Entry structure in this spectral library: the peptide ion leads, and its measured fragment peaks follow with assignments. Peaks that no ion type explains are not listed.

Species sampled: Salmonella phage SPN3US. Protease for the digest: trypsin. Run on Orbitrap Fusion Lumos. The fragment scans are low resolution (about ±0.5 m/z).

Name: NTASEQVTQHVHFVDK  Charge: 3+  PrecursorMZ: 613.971
110.1  24% (H immonium)
129.1  54% (y1-H2O)
147.2  50% (y1)
188.1  88% (a2)
198.1  26% (b2-H2O)
216.1  100% (b2)
245.1  21% (y2-NH3)
262.1  57% (y2)
269.1  26% (b3-H2O)
270.2  29% (b3-NH3)
361.2  29% (y3)
416.3  17% (b8++)
508.3  39% (y4)
555.7  19% (y9++)
605.5  65% (y10++)
645.3  45% (y5)
646.3  19% (y5 13C)
669.6  37% (y11++)
734.3  24% (y12++)
744.4  18% (y6)
777.9  100% (y13++)
812.8  33% (y14++)
863.5  17% (y15++ or y7-H2O)
881.4  25% (y7)
1110.5  31% (y9)
1111.5  25% (y9 13C)
Confidence in the match: very high